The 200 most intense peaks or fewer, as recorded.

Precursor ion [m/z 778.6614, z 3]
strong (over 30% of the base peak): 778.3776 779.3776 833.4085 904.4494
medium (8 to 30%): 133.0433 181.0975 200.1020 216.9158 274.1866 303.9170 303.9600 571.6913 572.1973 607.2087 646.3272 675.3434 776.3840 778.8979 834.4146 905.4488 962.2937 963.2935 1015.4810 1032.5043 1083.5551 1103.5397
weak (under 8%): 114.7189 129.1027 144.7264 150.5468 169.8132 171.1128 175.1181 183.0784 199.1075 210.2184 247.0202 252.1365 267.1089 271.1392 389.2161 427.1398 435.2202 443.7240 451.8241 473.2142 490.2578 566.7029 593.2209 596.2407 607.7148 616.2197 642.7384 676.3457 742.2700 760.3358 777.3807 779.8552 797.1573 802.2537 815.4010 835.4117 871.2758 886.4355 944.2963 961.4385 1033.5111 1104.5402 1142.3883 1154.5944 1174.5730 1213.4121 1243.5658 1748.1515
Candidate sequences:
* EHC(cam)TGGC(cam)C(cam)PTAAQAGTGQTDVR (99%)
Error: +1.7 ppm | Share of listed intensity explained: 59% | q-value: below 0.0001 | Precursor neutral mass: 2332.962 Da | Order not fixed by the main ion series: E1-H2, T4-C7, P9-T10, G17-Q18
Annotation:
imm. C(cam)	133.0433
int PT-CO	171.1128
y1+	175.1181
int PT-H2O	181.0975
int PT	199.1075
int AQ	200.1020
b2+	267.1089
int AAQ	271.1392
y2+	274.1866
y3+	389.2161
b3+	427.1398
y9-H2O++	443.7240
y4+	490.2578
b10-H2O++	571.6913
b10-H2O++ isotope	572.1973
b11-H2O++	607.2087
b11-H2O++ isotope	607.7148
b11++	616.2197
b12-H2O++	642.7384
y6+	675.3434
y6+ isotope	676.3457
b14-H2O++	742.2700
y7+	776.3840
y7+ isotope	777.3807
b7+	802.2537
y8-H2O+	815.4010
y8+	833.4085
y8+ isotope	834.4146
y8+ 2nd isotope	835.4117
y9-H2O+	886.4355
y9+	904.4494
y9+ isotope	905.4488
b8-H2O+	944.2963
b8+	962.2937
b8+ isotope	963.2935
y10-NH3+	1015.4810
y10+	1032.5043
y10+ isotope	1033.5111
y11+	1103.5397
y11+ isotope	1104.5402
b10-H2O+	1142.3883
y12+	1174.5730
b11-H2O+	1213.4121

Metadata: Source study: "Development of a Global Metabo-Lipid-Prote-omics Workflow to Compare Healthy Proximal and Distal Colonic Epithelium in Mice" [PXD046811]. The sample was obtained from Mus musculus. MTBE/MeOH/NH4Cl extraction; protein pellet lysed in urea, reduced, alkylated, trypsin digested, C18 desalted; nanoLC Q Exactive HF-X, DDA, positive mode. Conditions of this sample: genotype: wild type; health: healthy. Enzymatic digestion was performed using trypsin. Fragment spectra were generated by HCD and measured on Q Exactive HF-X.